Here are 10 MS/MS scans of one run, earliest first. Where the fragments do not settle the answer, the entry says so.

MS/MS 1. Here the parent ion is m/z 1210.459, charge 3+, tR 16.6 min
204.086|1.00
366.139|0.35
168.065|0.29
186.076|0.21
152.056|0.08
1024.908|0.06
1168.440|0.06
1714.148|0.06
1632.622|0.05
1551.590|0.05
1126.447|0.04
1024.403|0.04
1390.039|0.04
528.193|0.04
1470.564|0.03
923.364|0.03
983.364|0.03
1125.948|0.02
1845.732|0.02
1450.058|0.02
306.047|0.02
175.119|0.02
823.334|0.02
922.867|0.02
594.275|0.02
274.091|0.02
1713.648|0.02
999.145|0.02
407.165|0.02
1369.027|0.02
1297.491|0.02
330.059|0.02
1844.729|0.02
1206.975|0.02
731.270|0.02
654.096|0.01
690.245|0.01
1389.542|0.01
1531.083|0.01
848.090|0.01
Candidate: FAN(HexNAc4Hex6)NTEGQC(cam)GTC(cam)TNDR
Estimated confidence: 90%
PTMs: an N-glycan of composition HexNAc4Hex6 on N3, carbamidomethylation on C9 and carbamidomethylation on C12
Share of listed intensity explained: 81%
Cleavages seen: 5 of 15
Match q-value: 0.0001
Neutral mass: 3628.355 Da
Peak labels:
168.065 oxonium HexNAc-2H2O
175.119 y1+
186.076 oxonium HexNAc-H2O
204.086 oxonium HexNAc
366.139 oxonium HexHexNAc
528.193 oxonium Hex2HexNAc
823.334 y7+
922.867 Y0++
923.364 Y0++ iso1
983.364 y8+
1024.403 Y1++
1024.908 Y1++ iso1
1125.948 Y2++
1126.447 Y2++ iso1
1168.440 y10+
1206.975 Y3++
1297.491 y11+
1369.027 Y5++
1844.729 Y0+
1845.732 Y0+ iso1

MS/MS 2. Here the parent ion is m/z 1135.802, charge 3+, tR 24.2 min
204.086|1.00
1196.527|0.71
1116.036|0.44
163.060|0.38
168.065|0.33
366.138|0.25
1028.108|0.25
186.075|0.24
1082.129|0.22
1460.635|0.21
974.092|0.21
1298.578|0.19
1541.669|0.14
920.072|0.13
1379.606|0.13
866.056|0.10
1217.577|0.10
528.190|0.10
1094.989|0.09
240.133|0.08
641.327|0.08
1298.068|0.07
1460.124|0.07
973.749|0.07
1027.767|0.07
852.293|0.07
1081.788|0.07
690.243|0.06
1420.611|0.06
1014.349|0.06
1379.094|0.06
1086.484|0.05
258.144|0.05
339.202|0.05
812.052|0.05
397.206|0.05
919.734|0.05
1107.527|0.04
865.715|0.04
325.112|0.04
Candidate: unassigned
Neutral mass: 3404.384 Da

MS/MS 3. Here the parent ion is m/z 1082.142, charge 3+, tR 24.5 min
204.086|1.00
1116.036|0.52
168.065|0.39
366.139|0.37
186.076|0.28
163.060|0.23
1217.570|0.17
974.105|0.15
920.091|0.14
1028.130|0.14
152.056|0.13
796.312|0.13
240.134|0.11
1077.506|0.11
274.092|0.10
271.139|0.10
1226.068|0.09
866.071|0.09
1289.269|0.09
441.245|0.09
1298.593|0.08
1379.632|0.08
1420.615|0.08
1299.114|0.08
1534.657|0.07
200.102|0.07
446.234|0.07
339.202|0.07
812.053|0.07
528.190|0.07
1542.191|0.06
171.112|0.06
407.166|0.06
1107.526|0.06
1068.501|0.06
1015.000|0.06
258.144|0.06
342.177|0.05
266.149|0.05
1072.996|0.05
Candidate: no peptide assigned
Neutral mass: 3243.404 Da

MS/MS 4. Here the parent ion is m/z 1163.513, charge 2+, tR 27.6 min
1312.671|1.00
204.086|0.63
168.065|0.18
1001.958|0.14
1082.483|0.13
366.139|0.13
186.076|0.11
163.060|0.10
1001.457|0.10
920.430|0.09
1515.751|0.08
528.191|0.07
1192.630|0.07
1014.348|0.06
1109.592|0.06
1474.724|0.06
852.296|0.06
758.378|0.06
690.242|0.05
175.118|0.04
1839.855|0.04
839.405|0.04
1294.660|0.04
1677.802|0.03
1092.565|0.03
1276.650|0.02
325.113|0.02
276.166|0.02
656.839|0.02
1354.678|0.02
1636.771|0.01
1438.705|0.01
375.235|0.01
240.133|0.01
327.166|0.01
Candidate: GSLSYLN(HexNAc2Hex5)VTR
Estimated confidence: 90%
PTMs: an N-glycan of composition HexNAc2Hex5 on N7
Share of listed intensity explained: 81%
Cleavages seen: 3 of 9
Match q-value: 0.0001
Neutral mass: 2325.011 Da
Peak labels:
168.065 oxonium HexNAc-2H2O
175.118 y1+
186.076 oxonium HexNAc-H2O
204.086 oxonium HexNAc
240.133 b3-H2O+
276.166 y2+
327.166 b4-H2O+
366.139 oxonium HexHexNAc
375.235 y3+
528.191 oxonium Hex2HexNAc
656.839 Y1++
758.378 Y2++
839.405 Y3++
920.430 Y4++
1001.457 Y5++
1001.958 Y5++ iso1
1109.592 Y0+
1312.671 Y1+
1515.751 Y2+
1677.802 Y3+
1839.855 Y4+

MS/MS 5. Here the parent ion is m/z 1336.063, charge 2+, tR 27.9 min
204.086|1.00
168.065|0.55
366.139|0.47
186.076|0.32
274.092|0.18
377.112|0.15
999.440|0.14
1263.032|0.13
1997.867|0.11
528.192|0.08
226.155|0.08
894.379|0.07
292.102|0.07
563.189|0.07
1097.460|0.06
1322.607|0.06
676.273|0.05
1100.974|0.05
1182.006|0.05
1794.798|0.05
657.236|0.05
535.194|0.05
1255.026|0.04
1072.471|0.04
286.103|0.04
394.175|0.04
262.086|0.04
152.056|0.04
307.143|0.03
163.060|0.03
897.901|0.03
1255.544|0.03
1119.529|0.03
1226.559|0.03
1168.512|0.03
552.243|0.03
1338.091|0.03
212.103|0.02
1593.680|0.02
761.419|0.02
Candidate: TC(cam)DWLPKPNMSASC(cam)K plus an N-glycan near 876 Da; its composition is open
Estimated confidence: 90%
Neutral mass: 2670.111 Da
Peak labels:
168.065 oxonium HexNAc-2H2O
186.076 oxonium HexNAc-H2O
204.086 oxonium HexNAc
212.103 int. PN
226.155 int. PK
262.086 b2+
307.143 y2+
366.139 oxonium HexHexNAc
377.112 b3+
394.175 y3+
528.192 oxonium Hex2HexNAc
535.194 a4+
552.243 y5+
563.189 b4+
676.273 b5+
894.379 y8+
897.901 Y0++
999.440 Y1++
1072.471 Y1+Fuc++
1100.974 Y2++
1119.529 y10+
1182.006 Y3++
1263.032 Y4++
1794.798 Y0+
1997.867 Y1+

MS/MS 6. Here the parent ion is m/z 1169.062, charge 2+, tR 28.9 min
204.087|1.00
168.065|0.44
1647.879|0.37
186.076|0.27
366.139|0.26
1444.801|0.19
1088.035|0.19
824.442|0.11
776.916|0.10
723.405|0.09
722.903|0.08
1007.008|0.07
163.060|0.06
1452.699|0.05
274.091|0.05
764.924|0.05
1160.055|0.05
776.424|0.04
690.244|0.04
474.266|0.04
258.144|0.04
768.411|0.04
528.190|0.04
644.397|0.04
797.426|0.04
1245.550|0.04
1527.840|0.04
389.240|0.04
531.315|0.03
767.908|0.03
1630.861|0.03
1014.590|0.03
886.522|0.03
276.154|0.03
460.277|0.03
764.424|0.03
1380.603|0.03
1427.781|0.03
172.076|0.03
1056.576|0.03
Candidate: N(HexNAc2Hex3)STKQEILAALEK
Estimated confidence: 90%
PTMs: an N-glycan of composition HexNAc2Hex3 on N1
Share of listed intensity explained: 81%
Cleavages seen: 7 of 12
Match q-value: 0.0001
Neutral mass: 2336.109 Da
Peak labels:
168.065 oxonium HexNAc-2H2O
186.076 oxonium HexNAc-H2O
204.087 oxonium HexNAc
258.144 y2-H2O+
276.154 y2+
366.139 oxonium HexHexNAc
389.240 y3+
460.277 y4+
528.190 oxonium Hex2HexNAc
531.315 y5+
644.397 y6+
722.903 Y0++
723.405 Y0++ iso1
824.442 Y1++
886.522 y8+
1007.008 Y3++
1014.590 y9+
1056.576 b10+
1088.035 Y4++
1444.801 Y0+
1647.879 Y1+

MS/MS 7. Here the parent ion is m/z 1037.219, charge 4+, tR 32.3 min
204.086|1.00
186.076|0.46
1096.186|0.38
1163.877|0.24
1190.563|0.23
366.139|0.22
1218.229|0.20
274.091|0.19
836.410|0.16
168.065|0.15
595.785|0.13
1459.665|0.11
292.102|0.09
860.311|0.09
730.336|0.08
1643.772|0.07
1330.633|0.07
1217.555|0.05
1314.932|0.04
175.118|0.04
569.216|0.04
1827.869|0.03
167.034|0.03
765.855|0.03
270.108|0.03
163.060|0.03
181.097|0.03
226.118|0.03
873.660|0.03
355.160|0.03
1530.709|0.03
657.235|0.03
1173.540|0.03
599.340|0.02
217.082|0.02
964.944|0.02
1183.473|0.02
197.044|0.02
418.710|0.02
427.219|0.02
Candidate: unassigned
Neutral mass: 4144.847 Da

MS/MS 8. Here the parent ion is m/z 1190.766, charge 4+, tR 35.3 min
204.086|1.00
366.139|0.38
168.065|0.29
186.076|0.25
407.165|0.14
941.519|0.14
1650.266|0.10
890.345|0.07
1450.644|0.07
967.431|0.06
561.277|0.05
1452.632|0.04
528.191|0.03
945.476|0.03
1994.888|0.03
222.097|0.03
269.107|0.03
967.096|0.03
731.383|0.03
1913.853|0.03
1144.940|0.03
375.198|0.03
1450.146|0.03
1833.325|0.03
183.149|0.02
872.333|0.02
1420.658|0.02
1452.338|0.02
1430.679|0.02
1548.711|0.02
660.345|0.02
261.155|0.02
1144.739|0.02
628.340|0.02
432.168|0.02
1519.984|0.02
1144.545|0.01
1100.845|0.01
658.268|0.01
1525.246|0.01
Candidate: MHYDQSQPPYYN(HexNAc5Hex4)VTAM(ox)NVPIAVWNGGK
Estimated confidence: 90%
PTMs: an N-glycan of composition HexNAc5Hex4 on N12 and oxidation on M16
Share of listed intensity explained: 79%
Cleavages seen: 9 of 26
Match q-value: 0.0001
Neutral mass: 4759.035 Da
Peak labels:
168.065 oxonium HexNAc-2H2O
186.076 oxonium HexNAc-H2O
204.086 oxonium HexNAc
261.155 y3+
269.107 b2+
366.139 oxonium HexHexNAc
375.198 y4+
432.168 b3+
528.191 oxonium Hex2HexNAc
561.277 y5+
660.345 y6+
731.383 y7+
872.333 b7-H2O+
890.345 b7+
941.519 y9+
1548.711 Y0++
1650.266 Y1++
1913.853 Y4++
1994.888 Y5++

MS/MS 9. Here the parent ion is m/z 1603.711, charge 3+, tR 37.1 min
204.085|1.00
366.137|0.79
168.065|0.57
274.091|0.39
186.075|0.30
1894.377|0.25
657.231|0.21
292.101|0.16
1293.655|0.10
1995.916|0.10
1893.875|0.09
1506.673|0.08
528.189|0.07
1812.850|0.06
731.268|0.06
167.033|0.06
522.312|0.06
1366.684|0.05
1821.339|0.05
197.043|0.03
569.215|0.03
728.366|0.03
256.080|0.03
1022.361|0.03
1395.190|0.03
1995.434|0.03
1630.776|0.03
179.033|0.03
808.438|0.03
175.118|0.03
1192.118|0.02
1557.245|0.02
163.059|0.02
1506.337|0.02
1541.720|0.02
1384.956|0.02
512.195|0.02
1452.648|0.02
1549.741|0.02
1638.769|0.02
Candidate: none found
Neutral mass: 4808.111 Da

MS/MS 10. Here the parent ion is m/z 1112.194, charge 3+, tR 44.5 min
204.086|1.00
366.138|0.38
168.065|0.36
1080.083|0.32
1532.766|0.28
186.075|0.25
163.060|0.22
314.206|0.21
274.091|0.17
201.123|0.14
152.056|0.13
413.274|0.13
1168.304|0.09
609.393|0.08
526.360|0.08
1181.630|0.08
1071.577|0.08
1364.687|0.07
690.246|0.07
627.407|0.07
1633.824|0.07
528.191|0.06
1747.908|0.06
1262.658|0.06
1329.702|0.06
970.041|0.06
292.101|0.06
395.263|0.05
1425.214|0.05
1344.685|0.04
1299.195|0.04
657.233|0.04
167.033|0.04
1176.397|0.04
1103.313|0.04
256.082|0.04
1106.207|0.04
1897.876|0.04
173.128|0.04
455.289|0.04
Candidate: SLLVLTPAGLTQMLNQTR plus an N-glycan near 1378 Da; its composition is open
Estimated confidence: 90%
Neutral mass: 3333.560 Da
Peak labels:
168.065 oxonium HexNAc-2H2O
173.128 a2+
186.075 oxonium HexNAc-H2O
201.123 b2+
204.086 oxonium HexNAc
314.206 b3+
366.138 oxonium HexHexNAc
395.263 b4-H2O+
413.274 b4+
526.360 b5+
528.191 oxonium Hex2HexNAc
609.393 b6-H2O+
627.407 b6+
1080.083 Y1++
1181.630 Y2++
1262.658 Y3++
1329.702 y12+

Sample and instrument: The enzyme used for digestion was trypsin. Precursors were fragmented using HCD.